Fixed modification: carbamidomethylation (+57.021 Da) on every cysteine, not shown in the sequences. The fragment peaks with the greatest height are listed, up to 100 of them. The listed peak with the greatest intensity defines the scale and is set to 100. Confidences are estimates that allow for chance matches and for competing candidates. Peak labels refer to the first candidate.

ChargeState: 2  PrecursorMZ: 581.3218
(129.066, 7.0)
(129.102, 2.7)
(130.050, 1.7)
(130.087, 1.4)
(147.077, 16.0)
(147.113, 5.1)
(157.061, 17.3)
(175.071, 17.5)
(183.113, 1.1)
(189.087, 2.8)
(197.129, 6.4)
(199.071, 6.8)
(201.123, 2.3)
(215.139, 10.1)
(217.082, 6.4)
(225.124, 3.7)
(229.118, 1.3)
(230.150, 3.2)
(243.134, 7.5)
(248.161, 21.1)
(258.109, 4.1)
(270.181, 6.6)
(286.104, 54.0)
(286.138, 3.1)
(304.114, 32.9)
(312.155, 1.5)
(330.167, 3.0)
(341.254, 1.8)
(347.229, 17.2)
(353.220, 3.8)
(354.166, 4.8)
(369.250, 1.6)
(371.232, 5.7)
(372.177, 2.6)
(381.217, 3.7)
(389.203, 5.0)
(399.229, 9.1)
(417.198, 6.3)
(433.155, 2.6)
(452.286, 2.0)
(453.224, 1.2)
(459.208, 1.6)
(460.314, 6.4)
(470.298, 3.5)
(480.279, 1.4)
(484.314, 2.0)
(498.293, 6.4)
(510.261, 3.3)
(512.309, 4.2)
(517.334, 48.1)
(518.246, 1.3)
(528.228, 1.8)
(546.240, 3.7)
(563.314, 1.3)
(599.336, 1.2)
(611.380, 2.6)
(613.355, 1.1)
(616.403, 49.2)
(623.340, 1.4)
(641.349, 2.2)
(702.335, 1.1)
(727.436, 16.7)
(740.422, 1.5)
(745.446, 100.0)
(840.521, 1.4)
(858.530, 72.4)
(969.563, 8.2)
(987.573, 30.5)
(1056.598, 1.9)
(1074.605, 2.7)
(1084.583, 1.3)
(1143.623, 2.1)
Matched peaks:
m/z 147.113: y1 +K
m/z 248.161: y2 +T
m/z 347.229: y3 +V
m/z 460.314: y4 +L
m/z 517.334: y5 +G
m/z 616.403: y6 +V
m/z 745.446: y7 +E
m/z 858.530: y8 +I
m/z 987.573: y9 +E
m/z 1074.605: y10 +S
m/z 175.071: b2 +SS
m/z 304.114: b3 +E
m/z 417.198: b4 +I
m/z 546.240: b5 +E
m/z 702.335: b7 +VG
m/z 129.102: y1-H2O
m/z 130.087: y1-NH3
m/z 230.150: y2-H2O
m/z 727.436: y7-H2O
m/z 840.521: y8-H2O
m/z 969.563: y9-H2O
m/z 1056.598: y10-H2O
m/z 157.061: b2-H2O
m/z 286.104: b3-H2O
m/z 528.228: b5-H2O
m/z 147.077: a2
m/z 389.203: a4
m/z 518.246: a5
m/z 183.113: internal-VT-H2O
m/z 189.087: internal-SE-CO
m/z 199.071: internal-SE-H2O
m/z 201.123: internal-VT
m/z 215.139: internal-EI-CO
m/z 217.082: internal-SE
m/z 225.124: internal-EI-H2O
m/z 229.118: internal-EV
m/z 243.134: internal-EI
m/z 270.181: internal-VGL
m/z 286.138: internal-EVG
m/z 312.155: internal-SEI-H2O
m/z 330.167: internal-SEI
m/z 354.166: internal-EIE-H2O
m/z 369.250: internal-VGLV
m/z 371.232: internal-GLVT
m/z 372.177: internal-EIE
m/z 459.208: internal-SEIE
Possible sequences:
1. SSEIEVGLVTK (99%)
Modifications: none | Chemical formula: C50H88N12O19 | Theoretical neutral mass: 1160.6289 Da | Error: +0.2 ppm | Intensity explained: 89% | Bond coverage: 10 of 10 | Neutral mass: 1160.629 Da | Order not fixed by the main ion series: none

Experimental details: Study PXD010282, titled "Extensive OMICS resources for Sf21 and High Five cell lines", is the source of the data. Species in the dataset: Spodoptera frugiperda and Trichoplusia ni. Recorded for this sample: strain: High Five; material: cells; extract: tryptic peptides, high pH reversed-phase prefractionated; method: MaxQuant Andromeda peak list, HCD FTMS. Proteins were subjected to digestion with trypsin. These are deconvoluted peaks, so an ion of higher charge, the precursor included, can appear at its 1+ m/z.